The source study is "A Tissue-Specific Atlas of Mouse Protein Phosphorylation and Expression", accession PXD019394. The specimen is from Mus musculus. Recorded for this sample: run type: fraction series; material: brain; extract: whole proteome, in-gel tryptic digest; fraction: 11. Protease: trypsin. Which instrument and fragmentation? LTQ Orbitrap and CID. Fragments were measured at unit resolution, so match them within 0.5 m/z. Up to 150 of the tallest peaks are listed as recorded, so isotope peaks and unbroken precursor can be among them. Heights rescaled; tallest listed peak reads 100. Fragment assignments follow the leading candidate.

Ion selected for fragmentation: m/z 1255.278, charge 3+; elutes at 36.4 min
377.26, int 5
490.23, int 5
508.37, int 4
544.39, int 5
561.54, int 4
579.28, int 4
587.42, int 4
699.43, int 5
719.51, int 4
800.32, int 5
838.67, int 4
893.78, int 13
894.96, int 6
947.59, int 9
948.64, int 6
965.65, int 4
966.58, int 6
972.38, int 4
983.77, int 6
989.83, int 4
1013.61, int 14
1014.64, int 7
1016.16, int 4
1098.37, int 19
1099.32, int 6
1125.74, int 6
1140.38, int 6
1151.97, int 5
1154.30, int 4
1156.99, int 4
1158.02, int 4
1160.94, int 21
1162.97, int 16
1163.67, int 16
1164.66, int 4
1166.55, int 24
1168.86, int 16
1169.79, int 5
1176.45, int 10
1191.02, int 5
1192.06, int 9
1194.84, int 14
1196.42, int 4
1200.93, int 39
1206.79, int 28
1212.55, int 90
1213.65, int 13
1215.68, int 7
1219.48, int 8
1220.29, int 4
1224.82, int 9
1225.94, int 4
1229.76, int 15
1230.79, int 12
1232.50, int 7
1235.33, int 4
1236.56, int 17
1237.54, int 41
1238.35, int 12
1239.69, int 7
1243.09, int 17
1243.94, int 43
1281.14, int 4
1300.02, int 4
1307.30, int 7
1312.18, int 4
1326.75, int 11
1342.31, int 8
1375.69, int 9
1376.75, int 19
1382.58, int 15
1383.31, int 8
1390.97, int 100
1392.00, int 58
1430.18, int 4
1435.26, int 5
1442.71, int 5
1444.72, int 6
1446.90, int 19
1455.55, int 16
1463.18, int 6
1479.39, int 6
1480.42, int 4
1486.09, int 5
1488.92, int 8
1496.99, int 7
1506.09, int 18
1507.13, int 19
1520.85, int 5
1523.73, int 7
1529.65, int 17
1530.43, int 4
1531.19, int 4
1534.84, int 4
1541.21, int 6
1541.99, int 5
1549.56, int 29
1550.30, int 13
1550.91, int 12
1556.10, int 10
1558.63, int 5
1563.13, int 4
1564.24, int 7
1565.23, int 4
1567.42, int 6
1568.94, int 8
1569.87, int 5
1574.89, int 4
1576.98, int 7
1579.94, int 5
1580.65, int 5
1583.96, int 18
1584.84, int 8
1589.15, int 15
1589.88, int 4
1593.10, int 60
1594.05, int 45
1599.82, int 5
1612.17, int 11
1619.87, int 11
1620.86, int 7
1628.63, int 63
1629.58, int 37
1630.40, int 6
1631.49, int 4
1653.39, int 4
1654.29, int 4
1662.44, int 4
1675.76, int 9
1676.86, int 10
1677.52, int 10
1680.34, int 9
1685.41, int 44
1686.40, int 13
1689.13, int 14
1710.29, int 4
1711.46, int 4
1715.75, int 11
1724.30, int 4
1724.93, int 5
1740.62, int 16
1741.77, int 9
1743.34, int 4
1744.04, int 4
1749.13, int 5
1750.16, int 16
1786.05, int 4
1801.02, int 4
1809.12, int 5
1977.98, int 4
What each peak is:
- 587.42: y7
- 1013.61: y10 +HC[+57.0215]E
- 1239.69: y12 +PE
- 1786.05: y17
- 893.78: y17^2
- 1098.37: y21^2
- 1307.30: y25^2
- 1390.97: y27^2 +PA
- 1455.55: y28^2 +E
- 1506.09: y29^2 +T
- 1549.56: y30^2 +S
- 1593.10: y31^2 +S
- 1628.63: y32^2 +A
- 1685.41: y33^2 +L
- 1212.55: y35^3 +HQ
- 508.37: b4
- 579.28: b5 +A
- 1444.72: b27^2
- 1589.15: b29^2 +C[+57.0215]E
- 1653.39: b31^2 +GA
- 1724.30: b33^2 +AA
- 1446.90: y28-H2O^2
- 1619.87: y32-H2O^2
- 490.23: b4-H2O
- 1689.13: b32^2 or y16
- 1715.75: b33-NH3^2 or b33-H2O^2
- 1014.64: y10 isotope
Best hit: EHQLASSTEPASSSRPPSQ[+0.9840]PPVPRPEHC[+57.0215]EGAAAGLK
Est. probability: 75%
Runners-up: none of these, 25%
Precursor neutral mass: 3762.812 Da